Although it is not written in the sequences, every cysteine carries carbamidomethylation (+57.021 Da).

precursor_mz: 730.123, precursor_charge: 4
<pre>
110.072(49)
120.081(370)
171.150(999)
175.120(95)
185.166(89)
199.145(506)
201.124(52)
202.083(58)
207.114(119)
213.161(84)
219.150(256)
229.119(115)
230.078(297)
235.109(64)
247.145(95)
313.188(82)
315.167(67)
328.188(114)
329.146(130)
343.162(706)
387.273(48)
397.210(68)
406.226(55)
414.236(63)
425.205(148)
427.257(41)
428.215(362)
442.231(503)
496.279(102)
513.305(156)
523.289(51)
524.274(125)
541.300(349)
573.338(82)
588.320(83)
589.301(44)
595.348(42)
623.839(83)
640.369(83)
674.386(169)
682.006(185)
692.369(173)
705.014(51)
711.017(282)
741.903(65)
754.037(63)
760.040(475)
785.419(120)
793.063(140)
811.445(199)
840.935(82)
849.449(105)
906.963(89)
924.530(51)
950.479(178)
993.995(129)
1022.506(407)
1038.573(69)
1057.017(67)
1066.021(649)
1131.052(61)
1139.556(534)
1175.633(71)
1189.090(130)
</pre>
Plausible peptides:
  VVNDLVFSGSSDQSVHAHNIHTGELVR, confident
Elemental formula: C125H197N39O42
Calculated monoisotopic mass: 2916.4478 Da
Cleavages seen: 23 of 26
Protein: Zinc finger protein 106 (ZNF106, Q9H2Y7)
Residues: 1708-1734
Observed mass: 2916.463 Da
Ions assigned:
<pre>
110.072(49) = H immonium
120.081(370) = F immonium
171.150(999) = a2
175.120(95) = y1
185.166(89) = internal LV-CO
199.145(506) = b2
201.124(52) = internal DL-CO
202.083(58) = internal ND-CO
207.114(119) = internal FS-CO
213.161(84) = internal LV
219.150(256) = internal VF-CO
229.119(115) = internal DL
230.078(297) = internal ND
235.109(64) = internal FS
247.145(95) = internal VF
313.188(82) = b3
315.167(67) = internal QSV
328.188(114) = internal DLV
329.146(130) = internal VND
343.162(706) = internal NDL
387.273(48) = y3
397.210(68) = ?
406.226(55) = y7++
414.236(63) = ?
425.205(148) = ?
427.257(41) = ?
428.215(362) = b4
442.231(503) = internal VNDL
496.279(102) = ?
513.305(156) = a5
523.289(51) = b5-H2O
524.274(125) = b5-NH3
541.300(349) = b5
573.338(82) = y5
588.320(83) = y10++
589.301(44) = ?
595.348(42) = ?
623.839(83) = y11++
640.369(83) = b6
674.386(169) = y6
682.006(185) = y19+++
692.369(173) = y12++
705.014(51) = ?
711.017(282) = y20+++
741.903(65) = y13++
754.037(63) = ?
760.040(475) = y21+++
785.419(120) = y14++
793.063(140) = y22+++
811.445(199) = y7
840.935(82) = y15-NH3++
849.449(105) = y15++
906.963(89) = y16++
924.530(51) = y8
950.479(178) = y17++
993.995(129) = y18++
1022.506(407) = y19++
1038.573(69) = y9
1057.017(67) = y20-H2O++
1066.021(649) = y20++
1131.052(61) = y21-NH3++
1139.556(534) = y21++
1175.633(71) = y10
1189.090(130) = y22++
</pre>

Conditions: The sample was obtained from Homo sapiens. Proteins were cut into peptides with trypsin. Fragmentation technique: HCD.